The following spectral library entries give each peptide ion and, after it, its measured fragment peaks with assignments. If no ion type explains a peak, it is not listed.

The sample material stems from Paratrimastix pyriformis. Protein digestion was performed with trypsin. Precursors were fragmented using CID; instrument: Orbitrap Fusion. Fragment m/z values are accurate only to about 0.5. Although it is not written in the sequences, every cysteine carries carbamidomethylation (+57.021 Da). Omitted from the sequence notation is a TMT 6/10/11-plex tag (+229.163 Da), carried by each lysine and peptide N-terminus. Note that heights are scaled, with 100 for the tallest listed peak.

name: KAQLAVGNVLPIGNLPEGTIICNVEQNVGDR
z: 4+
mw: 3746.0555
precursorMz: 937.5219
mz: [347.10, 446.16, 535.41, 560.25, 620.85, 652.36, 670.57, 688.18, 689.19, 727.13, 787.90, 817.39, 832.32, 901.19, 916.37, 917.57, 974.54, 1030.52, 1087.41, 1148.55, 1157.23, 1166.11, 1190.63, 1223.08, 1303.60, 1304.61, 1800.89]
intensity: [11, 5, 6, 10, 8, 4, 34, 9, 4, 100, 4, 19, 19, 32, 8, 22, 99, 10, 9, 10, 4, 4, 15, 10, 15, 9, 5]
label: ["y3", "y4", "b6^2", "y5", "b8^2", "y11^2", "b9^2", "y6", "y6 13C", "b10^2", "y14^2", "y7", "b12^2", "y16^2", "y8", "b14^2", "b15^2", "y9", "b17^2", "y21^2", "b19-H2O^2", "b19^2", "y10", "b20^2", "y11", "y11 13C", "y16"]
Confidence in the match: 99%